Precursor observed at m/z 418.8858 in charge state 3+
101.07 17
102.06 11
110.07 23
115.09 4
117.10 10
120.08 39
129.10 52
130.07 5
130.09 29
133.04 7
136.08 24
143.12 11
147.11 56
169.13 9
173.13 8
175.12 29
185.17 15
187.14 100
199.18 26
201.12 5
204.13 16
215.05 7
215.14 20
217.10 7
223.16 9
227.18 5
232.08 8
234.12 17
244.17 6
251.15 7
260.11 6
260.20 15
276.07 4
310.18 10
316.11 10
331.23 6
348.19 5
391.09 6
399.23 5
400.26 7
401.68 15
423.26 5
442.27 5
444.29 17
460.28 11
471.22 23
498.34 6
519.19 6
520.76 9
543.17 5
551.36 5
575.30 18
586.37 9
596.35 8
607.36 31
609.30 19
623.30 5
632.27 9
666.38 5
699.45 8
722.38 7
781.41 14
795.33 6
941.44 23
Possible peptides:
* TLVC(cam)DDKIYK | 0.99
Elemental formula: C55H91N13O18S
Theoretical neutral mass: 1253.6326 Da
Error: +2.4 ppm
Intensity explained: 43%
Bond coverage: 8 of 9
From protein: Uncharacterized protein LOC116296666 (LOC116296666, A0A6P8I6D5)
Precursor neutral mass: 1253.636 Da
Order taken from the database: T1-L2
Matched peaks:
| m/z | ion |
|---|---|
| 129.10 | y1-18 |
| 130.09 | y1-17 |
| 133.04 | immonium C(cam) |
| 136.08 | immonium Y |
| 147.11 | y1 |
| 187.14 | a2 |
| 215.14 | b2 |
| 310.18 | y2 |
| 391.09 | int(C(cam)DD) |
| 423.26 | y3 |
| 471.22 | y7^2 |
| 519.19 | int(C(cam)DDK) |
| 520.76 | y8^2 |
| 551.36 | y4 |
| 666.38 | y5 |
| 781.41 | y6 |
| 941.44 | y7 |

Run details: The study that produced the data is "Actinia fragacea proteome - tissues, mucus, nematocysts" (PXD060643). Origin (species): Actinia fragacea. Conditions of this sample: extract: SDT buffer protein extract, trypsin digest. Enzyme used for proteolysis: trypsin. Setup: Q Exactive HF, HCD.